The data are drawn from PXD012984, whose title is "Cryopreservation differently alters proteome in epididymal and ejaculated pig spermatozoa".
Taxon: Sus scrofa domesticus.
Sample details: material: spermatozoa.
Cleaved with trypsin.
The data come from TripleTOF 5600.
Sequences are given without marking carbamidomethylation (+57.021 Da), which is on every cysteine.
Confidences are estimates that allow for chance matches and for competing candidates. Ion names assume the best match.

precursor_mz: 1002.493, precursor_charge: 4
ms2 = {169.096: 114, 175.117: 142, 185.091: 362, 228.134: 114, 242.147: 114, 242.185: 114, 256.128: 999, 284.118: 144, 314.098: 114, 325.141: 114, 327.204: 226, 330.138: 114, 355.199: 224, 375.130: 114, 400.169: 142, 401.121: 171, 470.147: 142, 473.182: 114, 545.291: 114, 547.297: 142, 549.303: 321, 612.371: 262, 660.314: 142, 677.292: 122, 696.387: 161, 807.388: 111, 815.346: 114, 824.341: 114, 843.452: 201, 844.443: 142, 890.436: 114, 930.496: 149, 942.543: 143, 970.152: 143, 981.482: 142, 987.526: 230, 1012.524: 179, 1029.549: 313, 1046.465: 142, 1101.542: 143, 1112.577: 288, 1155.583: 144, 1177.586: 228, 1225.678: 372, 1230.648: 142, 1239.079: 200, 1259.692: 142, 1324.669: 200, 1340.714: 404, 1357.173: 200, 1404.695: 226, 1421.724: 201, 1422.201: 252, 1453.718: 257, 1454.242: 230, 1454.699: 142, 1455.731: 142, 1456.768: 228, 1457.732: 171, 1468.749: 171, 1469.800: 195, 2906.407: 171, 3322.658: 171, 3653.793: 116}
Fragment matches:
175.12	y1+
185.09	b2+
228.13	a3+
256.13	b3+
327.20	a4+
355.20	b4+
696.39	y5+
843.45	y6+
1012.52	y8-NH3+
1029.55	y8+
1101.54	b11+
1225.68	y10-CH4SO+
1404.70	y11+
1453.72	y25++
2906.41	y25+
Call: SPAVSDESSLKPPHVGGDQEEAEKKDLM(ox)SVFFNFIR (prob. 90%)
Modified residues: oxidation on M28
Share of listed intensity explained: 33%
Bonds covered: 9 of 35
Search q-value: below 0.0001
Precursor neutral mass: 4005.943 Da
Order not shown by the fragments: S1-P2, S5-K11, P12-K25, D26-M28, S29-V30, F32-I35